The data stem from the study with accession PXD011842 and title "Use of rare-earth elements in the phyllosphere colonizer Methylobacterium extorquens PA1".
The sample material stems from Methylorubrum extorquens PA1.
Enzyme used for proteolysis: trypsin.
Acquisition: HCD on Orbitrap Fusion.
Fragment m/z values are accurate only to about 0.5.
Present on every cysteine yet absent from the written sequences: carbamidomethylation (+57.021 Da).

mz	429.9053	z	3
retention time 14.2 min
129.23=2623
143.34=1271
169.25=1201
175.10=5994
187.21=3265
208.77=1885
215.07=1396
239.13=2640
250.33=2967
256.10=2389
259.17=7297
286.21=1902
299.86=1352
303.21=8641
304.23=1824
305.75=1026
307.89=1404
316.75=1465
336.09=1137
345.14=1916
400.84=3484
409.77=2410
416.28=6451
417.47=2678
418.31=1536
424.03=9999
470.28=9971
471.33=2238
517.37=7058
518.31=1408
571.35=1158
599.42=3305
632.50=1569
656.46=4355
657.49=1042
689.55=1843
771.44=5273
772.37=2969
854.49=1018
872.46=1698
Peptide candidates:
1. VRVDEGDTIKR (0.99)
Modifications: none
Molecular formula: C53H94N18O19
Error: -0.1 ppm
Intensity explained: 78%
Bond coverage: 8 of 10
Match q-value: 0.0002
From protein: DNA-directed RNA polymerase subunit beta' (rpoC, A9W8N9)
Protein's organism: Methylorubrum extorquens
Measured neutral mass: 1286.694 Da
Order not fixed by the main ion series: V1-R2, V3-D4
Annotation: p-H2O+++ = 424.03, b4 = 470.28, y2 = 303.21, y4++ = 259.17, y4 = 517.37, y3 = 416.28, y1 = 175.10, b7 = 771.44, b6 = 656.46, b5 = 599.42, b7 isotope = 772.37, b2-NH3 = 239.13, y7++ = 409.77, b2 = 256.10, b4 isotope = 471.33, y6++ or y9+++ = 345.14, y2-NH3 = 286.21, y3++ = 208.77, y6 = 689.55, b8 = 872.46, y5 = 632.50, y5++ = 316.75, y4 isotope = 518.31, y5-H2O++ = 307.89, b6 isotope = 657.49